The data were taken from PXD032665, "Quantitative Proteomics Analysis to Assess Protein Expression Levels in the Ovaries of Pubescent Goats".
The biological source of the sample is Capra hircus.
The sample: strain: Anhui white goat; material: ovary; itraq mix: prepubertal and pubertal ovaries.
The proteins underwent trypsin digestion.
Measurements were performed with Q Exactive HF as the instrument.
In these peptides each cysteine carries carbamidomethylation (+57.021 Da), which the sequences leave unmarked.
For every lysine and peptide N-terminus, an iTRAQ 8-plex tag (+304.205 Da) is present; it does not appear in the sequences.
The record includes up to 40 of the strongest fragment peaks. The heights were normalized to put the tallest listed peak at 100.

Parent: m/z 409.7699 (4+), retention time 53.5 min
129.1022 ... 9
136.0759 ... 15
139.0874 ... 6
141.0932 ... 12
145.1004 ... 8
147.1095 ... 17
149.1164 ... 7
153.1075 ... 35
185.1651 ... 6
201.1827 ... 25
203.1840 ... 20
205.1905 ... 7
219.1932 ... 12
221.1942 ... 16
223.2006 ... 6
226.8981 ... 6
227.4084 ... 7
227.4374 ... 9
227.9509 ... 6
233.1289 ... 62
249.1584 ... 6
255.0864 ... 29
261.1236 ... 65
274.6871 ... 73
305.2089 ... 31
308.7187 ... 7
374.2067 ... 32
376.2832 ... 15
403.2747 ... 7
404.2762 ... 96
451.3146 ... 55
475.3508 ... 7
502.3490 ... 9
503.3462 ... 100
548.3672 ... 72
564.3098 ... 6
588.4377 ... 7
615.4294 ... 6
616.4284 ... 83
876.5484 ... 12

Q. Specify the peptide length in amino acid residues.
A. Number of residues: 9.

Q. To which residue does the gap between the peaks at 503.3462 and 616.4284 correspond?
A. The step is 113.0822; leucine or isoleucine (L/I) has residue mass 113.0841 and matches it.

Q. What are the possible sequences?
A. VVLPYLVPK - very high

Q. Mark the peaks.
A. 136.0759 [Y immonium], 233.1289 [internal PY-CO], 261.1236 [internal PY], 274.6871 [y2^2+], 305.2089 [cleaved tag], 374.2067 [internal LPY], 376.2832 [a1], 404.2762 [b1], 451.3146 [y1], 475.3508 [a2], 503.3462 [b2], 548.3672 [y2], 588.4377 [a3], 616.4284 [b3], 876.5484 [b5]

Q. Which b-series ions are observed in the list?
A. b1, b2, b3 and b5.